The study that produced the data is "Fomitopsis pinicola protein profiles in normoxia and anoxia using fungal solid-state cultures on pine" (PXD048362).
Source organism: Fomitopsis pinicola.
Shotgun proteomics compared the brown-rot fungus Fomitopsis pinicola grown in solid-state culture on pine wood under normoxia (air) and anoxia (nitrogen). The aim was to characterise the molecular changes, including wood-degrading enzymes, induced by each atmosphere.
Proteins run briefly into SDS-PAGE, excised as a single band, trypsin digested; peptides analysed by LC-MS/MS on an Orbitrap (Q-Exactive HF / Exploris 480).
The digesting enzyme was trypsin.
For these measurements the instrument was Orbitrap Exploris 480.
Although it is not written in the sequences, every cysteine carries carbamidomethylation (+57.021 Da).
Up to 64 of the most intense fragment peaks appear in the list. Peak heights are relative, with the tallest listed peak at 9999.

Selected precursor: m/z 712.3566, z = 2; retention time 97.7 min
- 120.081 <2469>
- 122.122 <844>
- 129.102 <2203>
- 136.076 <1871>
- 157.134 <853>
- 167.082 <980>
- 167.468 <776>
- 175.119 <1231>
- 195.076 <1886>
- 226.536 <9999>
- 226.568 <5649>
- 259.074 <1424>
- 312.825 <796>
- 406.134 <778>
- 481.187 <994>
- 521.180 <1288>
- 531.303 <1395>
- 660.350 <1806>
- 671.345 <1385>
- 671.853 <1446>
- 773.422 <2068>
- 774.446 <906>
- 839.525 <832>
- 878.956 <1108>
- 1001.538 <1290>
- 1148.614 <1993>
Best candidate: QM[Oxidation]FDLLEGWLR
Reliability: confident
Mods: oxidation on M2
Chemical formula: C65H98N16O18S
Precursor error: +1.5 ppm
Share of listed intensity explained: 31%
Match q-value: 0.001
Measured neutral mass: 1422.699 Da
Stretches of unproven order: Q1-M2, D4-L5, G8-L10
Peak annotations: 120.081 = imm(F) | 175.119 = y1 | 259.074 = b2-17 | 521.180 = b4-17 | 531.303 = y4 | 660.350 = y5 | 773.422 = y6 | 1001.538 = y8 | 1148.614 = y9